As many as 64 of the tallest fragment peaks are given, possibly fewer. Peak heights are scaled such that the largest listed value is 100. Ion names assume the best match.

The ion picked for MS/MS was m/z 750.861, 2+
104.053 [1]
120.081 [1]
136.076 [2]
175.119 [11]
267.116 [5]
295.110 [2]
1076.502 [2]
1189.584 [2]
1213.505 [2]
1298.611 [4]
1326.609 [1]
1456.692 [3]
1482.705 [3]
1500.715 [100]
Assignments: 175.119 [y1 +R]; 295.110 [b2 +MY]; 1213.505 [b10]; 1326.609 [b11 +I]; 1076.502 [y9-NH3]; 1189.584 [y10-NH3]; 267.116 [a2]; 1298.611 [a11]; 1500.715 [precursor]; 104.053 [immonium M]; 136.076 [immonium Y]
Ranked matches:
  MYLGYEYVTAIR plus a sodium ion in place of a proton (+21.982 Da), site not determined, probability 0.40
Observed mass: 1499.707 Da

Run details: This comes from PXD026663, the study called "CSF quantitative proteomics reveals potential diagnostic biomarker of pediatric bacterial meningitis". The sample analysed here came from Homo sapiens. Recorded for this sample: material: cerebrospinal fluid. Enzyme: trypsin. The mass spectrometer was Q Exactive. Processing: isotope clusters collapsed and converted to charge 1; other peaks left as measured.